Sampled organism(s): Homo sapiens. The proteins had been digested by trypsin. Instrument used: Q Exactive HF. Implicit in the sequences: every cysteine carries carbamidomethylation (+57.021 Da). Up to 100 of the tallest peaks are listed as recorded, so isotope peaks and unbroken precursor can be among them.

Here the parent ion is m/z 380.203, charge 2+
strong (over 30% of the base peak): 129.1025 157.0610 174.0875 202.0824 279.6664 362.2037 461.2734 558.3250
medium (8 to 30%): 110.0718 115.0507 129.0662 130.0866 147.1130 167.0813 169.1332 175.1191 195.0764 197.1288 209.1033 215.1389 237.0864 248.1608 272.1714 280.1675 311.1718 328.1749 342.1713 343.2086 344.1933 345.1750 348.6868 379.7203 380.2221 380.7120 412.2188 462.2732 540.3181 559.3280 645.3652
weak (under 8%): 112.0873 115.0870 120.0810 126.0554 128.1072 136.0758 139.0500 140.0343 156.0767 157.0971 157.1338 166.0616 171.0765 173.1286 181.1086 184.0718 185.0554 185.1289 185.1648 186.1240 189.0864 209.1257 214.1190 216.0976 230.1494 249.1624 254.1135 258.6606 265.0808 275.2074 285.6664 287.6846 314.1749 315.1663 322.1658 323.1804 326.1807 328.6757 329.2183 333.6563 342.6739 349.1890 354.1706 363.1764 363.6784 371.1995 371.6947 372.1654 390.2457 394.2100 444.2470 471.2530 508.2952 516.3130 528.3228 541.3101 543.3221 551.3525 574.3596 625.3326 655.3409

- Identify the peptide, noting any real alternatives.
  NSPVNTK
Chance of being right: 99%

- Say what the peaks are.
  y1+ 147.1130, y2+ 248.1608, y3+ 362.2037, y4+ 461.2734, y5+ 558.3250, y5++ 279.6664, y6++ 323.1804, b2+ 202.0824, y1-H2O+ 129.1025, y1-NH3+ 130.0866, y2-H2O+ 230.1494, y3-H2O+ 344.1933, y3-NH3+ 345.1750, y4-NH3+ 444.2470, y5-H2O+ 540.3181, y6-H2O++ 314.1749, b2-H2O+ 184.0718, b2-NH3+ 185.0554, a2+ 174.0875, p-H2O++ 371.1995, p-NH3++ 371.6947, PV-CO internal 169.1332, VN-CO internal 186.1240, PV internal 197.1288, VN internal 214.1190, NT internal 216.0976, PVN internal 311.1718, VNT internal 315.1663, PVNT internal 412.2188, y2+ isotope 249.1624, y5++ isotope 280.1675, y4+ isotope 462.2732, y5+ isotope 559.3280

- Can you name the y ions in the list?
  y1, y2, y3, y4, y5 and y6.